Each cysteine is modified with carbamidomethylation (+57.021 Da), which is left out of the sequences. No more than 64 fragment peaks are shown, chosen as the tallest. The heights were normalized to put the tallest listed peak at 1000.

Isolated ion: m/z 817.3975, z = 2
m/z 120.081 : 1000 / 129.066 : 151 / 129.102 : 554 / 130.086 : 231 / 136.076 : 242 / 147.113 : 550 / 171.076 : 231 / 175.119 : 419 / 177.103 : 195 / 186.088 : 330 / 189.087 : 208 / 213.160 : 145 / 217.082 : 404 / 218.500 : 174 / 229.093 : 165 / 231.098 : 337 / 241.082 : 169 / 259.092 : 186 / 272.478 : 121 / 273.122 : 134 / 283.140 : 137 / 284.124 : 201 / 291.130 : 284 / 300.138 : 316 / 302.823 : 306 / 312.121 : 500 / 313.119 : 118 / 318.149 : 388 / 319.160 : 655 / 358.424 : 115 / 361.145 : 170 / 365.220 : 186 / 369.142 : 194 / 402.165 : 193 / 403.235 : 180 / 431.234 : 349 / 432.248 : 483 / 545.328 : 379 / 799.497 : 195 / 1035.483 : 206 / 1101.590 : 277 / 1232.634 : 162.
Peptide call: TDGQMTNNNLLLGDK 99%
PTMs: none
Calculated mass: 1632.7777 Da
Matched intensity: 34%
Cleavages seen: 7 of 14
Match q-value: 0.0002
Protein match: Subunit of cysteine desulfurase activator complex (sufD, B4EX48)
Residues: 340-354
Species: Proteus mirabilis
Observed mass: 1632.780 Da
Order not fixed by the main ion series: T1-D2, G3-Q4, T6-L10, G13-D14
Ions assigned: 147.113 = y1; 319.160 = y3; 432.248 = y4; 545.328 = y5; 1101.590 = y10; 1232.634 = y11; 217.082 = b2; 402.165 = b4; 129.102 = y1-H2O; 130.086 = y1-NH3; 189.087 = a2

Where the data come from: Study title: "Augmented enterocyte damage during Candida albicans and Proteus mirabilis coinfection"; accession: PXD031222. Species listed for the study: Candida albicans and Proteus mirabilis HI4320. Protein cleavage by trypsin. The measurements were made on Q Exactive HF.